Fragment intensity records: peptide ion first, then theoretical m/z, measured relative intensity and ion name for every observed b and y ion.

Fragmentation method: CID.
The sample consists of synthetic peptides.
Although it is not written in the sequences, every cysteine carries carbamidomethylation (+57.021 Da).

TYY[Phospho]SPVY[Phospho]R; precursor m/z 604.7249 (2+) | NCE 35
175.119 0.02 <y1>
265.118 0.10 <b2>
307.639 0.01 <y4++>
418.149 0.11 <y2>
472.669 0.10 <y6++>
508.148 0.32 <b3>
517.217 0.04 <y3>
554.201 0.13 <y7++>
595.180 1.00 <b4>
614.270 0.26 <y4>
692.233 0.02 <b5>
701.302 0.49 <y5>
791.301 0.05 <b6>
944.331 0.68 <y6>
1034.331 0.03 <b7>
1107.395 0.01 <y7>

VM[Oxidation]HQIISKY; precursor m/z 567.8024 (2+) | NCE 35
182.081 0.11 <y1>
247.111 0.10 <b2>
310.176 0.10 <y2>
313.160 0.01 <b5++>
369.702 0.03 <b6++>
376.221 0.11 <y6++>
384.170 0.07 <b3>
397.208 0.27 <y3>
413.218 0.02 <b7++>
444.751 0.39 <y7++>
477.266 1.00 <b8++>
510.292 0.16 <y4>
512.229 0.14 <b4>
518.268 0.16 <y8++>
623.376 0.12 <y5>
625.313 0.20 <b5>
738.397 0.52 <b6>
751.435 0.09 <y6>
825.429 0.23 <b7>
888.494 0.31 <y7>
953.524 0.14 <b8>

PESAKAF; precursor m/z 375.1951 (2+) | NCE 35
166.086 0.20 <y1>
227.103 0.39 <b2>
237.123 0.15 <y2>
292.656 0.11 <b6++>
314.135 0.06 <b3>
326.669 0.01 <y6++>
385.172 0.05 <b4>
436.255 0.06 <y4>
513.267 0.14 <b5>
523.287 1.00 <y5>
584.304 0.11 <b6>
652.330 0.22 <y6>

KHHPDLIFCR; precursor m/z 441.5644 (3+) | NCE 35
175.119 0.05 <y1>
202.114 0.01 <b3++>
241.613 0.07 <y3++>
266.161 0.08 <b2>
298.155 0.08 <y4++>
308.154 0.24 <b5++>
335.150 0.11 <y2>
354.697 0.06 <y5++>
364.696 0.28 <b6++>
403.220 0.41 <b3>
412.210 0.25 <y6++>
421.238 0.54 <b7++>
460.737 0.78 <y7++>
482.218 1.00 <y3>
494.772 0.06 <b8++>
500.273 0.01 <b4>
529.266 0.29 <y8++>
574.787 0.04 <b9++>
595.302 0.35 <y4>
597.795 0.65 <y9++>
615.300 0.05 <b5>
708.386 0.33 <y5>
728.384 0.05 <b6>
823.413 0.05 <y6>
841.468 0.02 <b7>
920.466 0.14 <y7>

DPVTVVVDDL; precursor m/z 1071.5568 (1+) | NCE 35
413.203 0.03 <b4>
461.224 0.02 <y4>
512.271 0.23 <b5>
560.293 0.04 <y5>
611.340 1.00 <b6>
659.361 0.07 <y6>
710.408 0.92 <b7>
760.409 0.07 <y7>
825.435 0.31 <b8>
859.477 0.03 <y8>
940.462 0.99 <b9>
956.530 0.10 <y9>

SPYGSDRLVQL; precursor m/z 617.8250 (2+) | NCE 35
185.092 0.01 <b2>
260.160 0.15 <y2>
348.155 0.06 <b3>
359.229 0.04 <y3>
382.172 0.02 <b7++>
405.177 0.04 <b4>
438.714 0.04 <b8++>
444.251 0.01 <y8++>
472.313 0.01 <y4>
488.248 0.12 <b9++>
492.209 0.02 <b5>
525.783 0.16 <y9++>
552.278 1.00 <b10++>
574.309 0.13 <y10++>
607.236 0.02 <b6>
628.414 0.05 <y5>
743.441 0.05 <y6>
763.337 0.04 <b7>
830.473 0.08 <y7>
876.421 0.14 <b8>
887.495 0.23 <y8>
975.489 0.79 <b9>
1050.558 0.11 <y9>
1103.548 0.03 <b10>

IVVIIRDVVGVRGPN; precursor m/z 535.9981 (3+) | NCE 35
213.160 0.10 <b2>
230.114 0.03 <y2>
287.135 0.03 <y3>
300.167 0.03 <y6++>
312.228 0.03 <b3>
349.701 0.07 <y7++>
405.266 0.03 <b7++>
425.312 0.02 <b4>
443.236 0.04 <y4>
454.800 0.18 <b8++>
456.749 0.02 <y9++>
504.334 0.15 <b9++>
542.305 0.02 <y5>
582.379 0.02 <b11++>
591.341 0.08 <y11++>
599.326 0.24 <y6>
647.883 0.09 <y12++>
660.430 0.12 <b12++>
688.940 0.05 <b13++>
694.497 0.01 <b6>
697.417 1.00 <y13++>
698.394 0.62 <y7>
737.467 0.03 <b14++>
746.952 0.02 <y14++>
797.463 0.01 <y8>
809.524 0.02 <b7>
908.593 0.06 <b8>